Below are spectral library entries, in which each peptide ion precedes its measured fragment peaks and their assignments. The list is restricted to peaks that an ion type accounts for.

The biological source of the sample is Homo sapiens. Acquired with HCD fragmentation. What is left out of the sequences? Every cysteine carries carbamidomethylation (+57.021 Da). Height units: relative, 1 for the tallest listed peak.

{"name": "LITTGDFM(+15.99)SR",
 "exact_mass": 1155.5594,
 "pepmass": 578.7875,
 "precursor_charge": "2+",
 "peak_list": [[175.121,0.06,"y1"],[185.091,0.05,"int TT-H2O"],[199.180,1.00,"a2"],[203.102,0.08,"int TT"],[215.140,0.04,"int IT"],[227.175,0.36,"b2"],[328.224,0.06,"b3"],[415.181,0.04,"y7++"],[456.698,0.05,"y8-H2O++"],[513.241,0.04,"y9-H2O++"],[556.255,0.16,"y4"],[664.305,0.17,"y6-CH4SO"],[671.282,0.06,"y5"],[728.302,0.40,"y6"],[765.353,0.19,"y7-CH4SO"],[829.350,0.29,"y7"],[866.399,0.71,"y8-CH4SO"],[912.387,0.04,"y8-H2O"],[930.397,0.90,"y8"]]}
Confidence: 0.99

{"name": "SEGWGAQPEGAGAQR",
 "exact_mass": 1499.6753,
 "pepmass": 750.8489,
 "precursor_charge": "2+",
 "peak_list": [[159.092,0.11,"imm(W)"],[175.119,0.03,"y1"],[189.088,0.02,"a2"],[216.114,0.05,"int GW-CO"],[217.083,0.05,"b2"],[244.109,0.06,"int GW"],[274.104,0.07,"b3"],[301.131,0.03,"int GWG"],[303.178,0.02,"y2"],[372.168,0.03,"int GWGA"],[393.200,0.02,"y8++"],[431.237,0.07,"y4"],[432.188,0.10,"a4"],[448.226,0.02,"y9-H2O++"],[460.184,0.05,"b4"],[499.193,0.03,"b5-H2O"],[502.275,0.03,"y5"],[517.206,0.04,"b5"],[559.297,0.11,"y6"],[570.233,0.06,"b6-H2O"],[588.244,0.04,"b6"],[698.290,0.05,"b7-H2O"],[716.300,0.06,"b7"],[767.385,0.02,"y8-H2O"],[768.369,0.02,"y8-NH3"],[785.391,1.00,"y8"],[895.439,0.02,"y9-H2O"],[896.426,0.06,"y9-NH3"],[913.451,0.20,"y9"],[984.489,0.10,"y10"],[1024.478,0.02,"y11-NH3"],[1041.510,0.31,"y11"],[1284.609,0.02,"y13"]]}
Confidence: 0.99